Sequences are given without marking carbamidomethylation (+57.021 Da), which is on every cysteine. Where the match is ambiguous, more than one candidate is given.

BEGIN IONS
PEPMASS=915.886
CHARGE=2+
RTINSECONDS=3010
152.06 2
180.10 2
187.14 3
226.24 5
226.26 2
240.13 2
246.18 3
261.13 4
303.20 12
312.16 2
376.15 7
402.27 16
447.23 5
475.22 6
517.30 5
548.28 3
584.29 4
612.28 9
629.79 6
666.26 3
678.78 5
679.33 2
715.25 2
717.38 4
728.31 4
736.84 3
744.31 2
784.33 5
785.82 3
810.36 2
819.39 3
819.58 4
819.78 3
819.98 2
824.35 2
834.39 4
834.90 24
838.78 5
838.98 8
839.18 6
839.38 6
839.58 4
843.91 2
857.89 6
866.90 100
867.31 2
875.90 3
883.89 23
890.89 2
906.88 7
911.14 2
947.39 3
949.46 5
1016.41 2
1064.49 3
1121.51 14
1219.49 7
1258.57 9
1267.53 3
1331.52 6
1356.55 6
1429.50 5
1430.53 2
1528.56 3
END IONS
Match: LM[Oxidation]DVHGDYS[Phospho]AEDVGVK
Reliability: 99%
Mods: oxidation on M2 and phosphorylation on S9
Molecular formula: C74H116N19O31PS
Explained intensity: 73%
Cleavages seen: 11 of 15
Ion assignments: 866.90 [precursor-H3PO4(2+)]; 883.89 [precursor-CH4SO(2+)]; 402.27 [y4]; 1121.51 [y11-H3PO4]; 303.20 [y3]; 612.28 [b5]; 1258.57 [y12-H3PO4]; 376.15 [b3]; 906.88 [precursor-H2O(2+)]; 1219.49 [y11]; 475.22 [b4]; 629.79 [y12-H3PO4(2+)]; 1331.52 [b12-H3PO4]; 1356.55 [y12]; 784.33 [b7]; 447.23 [a4]; 517.30 [y5]; 1429.50 [b12]; 949.46 [y9-H3PO4]; 678.78 [y12(2+)]; 717.38 [y7]; 261.13 [b2]; 728.31 [y13(2+)]; 584.29 [a5]; 1528.56 [b13]; 548.28 [b5-CH4SO]; 246.18 [y2]; 736.84 [y14-H3PO4(2+)]; 666.26 [b12-H3PO4(2+)]; 1064.49 [y10-H3PO4]; 785.82 [y14(2+)]; 947.39 [b8]; 744.31 [b14-H3PO4(2+)]; 715.25 [b12(2+)]; 1016.41 [b9-H3PO4]; 312.16 [b3-CH4SO]; 679.33 [y13-H3PO4(2+)]

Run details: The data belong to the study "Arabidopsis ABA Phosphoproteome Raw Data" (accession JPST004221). The specimen is from Arabidopsis thaliana. Sample conditions: strain: Col-0; genotype: wild type; material: shoot; treatment: abscisic acid (ABA); dose: 50 µM; time: 90 min; extract: phosphopeptide enrichment (HAMMOC). Enzyme: trypsin. Instrument used: Q Exactive. Fragmentation used: HCD.